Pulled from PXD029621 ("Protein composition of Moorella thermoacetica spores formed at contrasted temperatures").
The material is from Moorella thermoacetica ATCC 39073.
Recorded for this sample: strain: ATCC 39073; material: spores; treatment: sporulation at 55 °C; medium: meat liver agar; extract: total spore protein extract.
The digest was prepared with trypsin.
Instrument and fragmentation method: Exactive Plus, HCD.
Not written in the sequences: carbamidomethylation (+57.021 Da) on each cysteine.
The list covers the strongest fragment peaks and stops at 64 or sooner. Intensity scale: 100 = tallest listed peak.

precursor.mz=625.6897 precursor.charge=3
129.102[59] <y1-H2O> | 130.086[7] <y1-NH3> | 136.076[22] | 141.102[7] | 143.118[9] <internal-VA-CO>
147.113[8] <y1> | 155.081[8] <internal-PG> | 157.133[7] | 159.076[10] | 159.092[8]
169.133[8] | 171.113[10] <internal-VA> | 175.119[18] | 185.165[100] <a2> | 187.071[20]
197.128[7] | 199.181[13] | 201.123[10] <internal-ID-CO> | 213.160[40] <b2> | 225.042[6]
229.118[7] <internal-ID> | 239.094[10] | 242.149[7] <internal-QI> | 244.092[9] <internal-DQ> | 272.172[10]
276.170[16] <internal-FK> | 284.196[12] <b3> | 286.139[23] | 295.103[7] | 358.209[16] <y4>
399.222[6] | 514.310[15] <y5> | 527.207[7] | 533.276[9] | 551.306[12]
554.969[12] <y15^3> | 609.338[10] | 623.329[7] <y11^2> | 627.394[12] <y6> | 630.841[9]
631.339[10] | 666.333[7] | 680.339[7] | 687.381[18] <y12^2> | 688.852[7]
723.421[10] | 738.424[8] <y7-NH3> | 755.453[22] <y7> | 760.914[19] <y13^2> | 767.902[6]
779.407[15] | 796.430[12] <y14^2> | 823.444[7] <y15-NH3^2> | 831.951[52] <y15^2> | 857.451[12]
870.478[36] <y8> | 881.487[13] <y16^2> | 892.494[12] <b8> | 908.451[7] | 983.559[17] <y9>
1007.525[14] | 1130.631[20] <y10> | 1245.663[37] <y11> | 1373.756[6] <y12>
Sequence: IVAAFKDFIDQIRPGGK
ID confidence: very strong
Mods: none | Formula: C87H139N23O23 | Calculated monoisotopic mass: 1874.0414 Da | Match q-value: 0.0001 | Measured neutral mass: 1874.047 Da | Order not shown by the fragments: P14-G16